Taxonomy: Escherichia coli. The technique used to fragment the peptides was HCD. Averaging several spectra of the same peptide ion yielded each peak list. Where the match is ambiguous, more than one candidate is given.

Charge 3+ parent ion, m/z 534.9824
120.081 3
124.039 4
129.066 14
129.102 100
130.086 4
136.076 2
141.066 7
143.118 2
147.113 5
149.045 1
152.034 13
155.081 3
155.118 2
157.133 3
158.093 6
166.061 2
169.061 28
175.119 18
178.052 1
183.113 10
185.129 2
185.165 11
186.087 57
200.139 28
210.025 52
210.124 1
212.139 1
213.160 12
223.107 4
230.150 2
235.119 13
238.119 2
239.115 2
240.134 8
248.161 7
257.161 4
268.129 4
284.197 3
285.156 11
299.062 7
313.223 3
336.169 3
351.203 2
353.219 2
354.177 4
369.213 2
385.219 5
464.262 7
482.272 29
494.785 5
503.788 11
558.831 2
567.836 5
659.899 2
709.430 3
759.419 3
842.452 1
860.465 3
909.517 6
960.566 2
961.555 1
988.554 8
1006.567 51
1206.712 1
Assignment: GQVLAKPGTIK[Formyl]PHTK
Reliability: 0.70
Competing matches: GQVLAKPGT[Formyl]IKPHTK [0.30]
Same sequence; the site is what is uncertain.
Identified fragments, taking the likeliest candidate: y1-H2O+ 129.102 | y1-NH3+ 130.086 | y1+ 147.113 | internal-PG 155.081 | internal-LA-CO 157.133 | a2+ 158.093 | b2-NH3+ 169.061 | internal-LA 185.129 | internal-VL-CO 185.165 | b2+ 186.087 | internal-AK 200.139 | internal-VL 213.160 | y2-H2O+ 230.150 | internal-PH 235.119 | internal-HT 239.115 | y2+ 248.161 | a3+ 257.161 | b3-NH3+ 268.129 | internal-VLA 284.197 | b3+ 285.156 | internal-LAK 313.223 | internal-PHT 336.169 | internal-PGTI 369.213 | y3+ 385.219 | y4-H2O+ 464.262 | y4+ 482.272 | y9-H2O++ 494.785 | y9++ 503.788 | y10-H2O++ 558.831 | y10++ 567.836 | y12++ 659.899 | y13++ 709.430 | y8+ 909.517 | y9-H2O+ 988.554 | y9+ 1006.567